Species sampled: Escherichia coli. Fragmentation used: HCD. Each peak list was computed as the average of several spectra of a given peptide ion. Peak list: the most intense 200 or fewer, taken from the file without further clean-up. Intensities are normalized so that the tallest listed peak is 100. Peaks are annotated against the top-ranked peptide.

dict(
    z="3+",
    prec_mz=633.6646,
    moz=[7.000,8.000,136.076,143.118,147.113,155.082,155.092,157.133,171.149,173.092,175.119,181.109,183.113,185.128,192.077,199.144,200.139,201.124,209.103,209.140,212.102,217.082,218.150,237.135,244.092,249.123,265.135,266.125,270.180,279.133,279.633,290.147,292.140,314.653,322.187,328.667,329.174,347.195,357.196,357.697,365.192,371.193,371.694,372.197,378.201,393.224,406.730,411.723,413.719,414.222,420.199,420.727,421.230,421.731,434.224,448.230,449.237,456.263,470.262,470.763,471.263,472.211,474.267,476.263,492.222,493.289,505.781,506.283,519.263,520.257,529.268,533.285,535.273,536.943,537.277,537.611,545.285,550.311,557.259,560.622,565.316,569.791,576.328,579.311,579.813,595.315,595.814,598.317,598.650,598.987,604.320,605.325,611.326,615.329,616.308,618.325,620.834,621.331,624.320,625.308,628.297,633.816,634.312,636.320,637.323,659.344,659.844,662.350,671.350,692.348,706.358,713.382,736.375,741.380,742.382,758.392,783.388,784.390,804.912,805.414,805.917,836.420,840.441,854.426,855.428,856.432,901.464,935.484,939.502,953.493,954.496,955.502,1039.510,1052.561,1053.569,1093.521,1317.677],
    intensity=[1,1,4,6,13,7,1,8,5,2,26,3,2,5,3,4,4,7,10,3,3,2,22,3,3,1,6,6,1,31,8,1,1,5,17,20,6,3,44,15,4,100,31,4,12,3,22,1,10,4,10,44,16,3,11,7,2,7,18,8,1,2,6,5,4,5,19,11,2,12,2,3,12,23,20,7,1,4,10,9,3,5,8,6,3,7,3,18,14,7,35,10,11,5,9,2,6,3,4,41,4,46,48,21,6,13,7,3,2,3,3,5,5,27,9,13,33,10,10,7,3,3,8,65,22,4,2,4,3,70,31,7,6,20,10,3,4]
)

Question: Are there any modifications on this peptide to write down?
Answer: Yes. To be listed: trimethylation on A4 and oxidation on M5.

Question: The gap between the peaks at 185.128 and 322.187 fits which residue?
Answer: The spacing of 137.059 matches histidine (H), whose residue mass is 137.059.

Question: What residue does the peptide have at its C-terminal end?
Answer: Lysine (K)

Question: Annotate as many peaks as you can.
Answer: [(147.113, "y1 +K"), (218.150, "y2 +A"), (347.195, "y3 +E"), (434.224, "y4 +S"), (535.273, "y5 +T"), (636.320, "y6 +T"), (783.388, "y7 +F"), (854.426, "y8 +A"), (953.493, "y9 +V"), (1052.561, "y10 +V"), (595.315, "y11 2+ +H"), (1317.677, "y13 +GA"), (659.344, "y13 2+"), (185.128, "b2 +LA"), (322.187, "b3 +H"), (200.139, "y2-H2O"), (201.124, "y2-NH3"), (209.103, "y4-NH3 2+"), (836.420, "y8-H2O"), (935.484, "y9-H2O"), (157.133, "a2"), (266.125, "int GAH"), (270.180, "int VVA"), (365.192, "int GAHV"), (595.814, "y11 2+ iso1"), (637.323, "y6 iso1"), (659.844, "y13 2+ iso1"), (784.390, "y7 iso1"), (855.428, "y8 iso1"), (856.432, "y8 iso2"), (954.496, "y9 iso1"), (955.502, "y9 iso2"), (1053.569, "y10 iso1")]

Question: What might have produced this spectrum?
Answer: LAHA[+42.0470]M[+15.9949]GAHVVAFTTSEAK, 0.99

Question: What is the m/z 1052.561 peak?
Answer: m/z 1052.561 = y10; the last 10 residues (VVAFTTSEAK), charge 1+.

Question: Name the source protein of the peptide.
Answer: Aldehyde reductase YahK (yahK, P75691), residues 193 to 210.

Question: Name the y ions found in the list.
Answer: y1, y2, y3, y4, y5, y6, y7, y8, y9, y10, y11 and y13.

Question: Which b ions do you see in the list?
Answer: b2 and b3.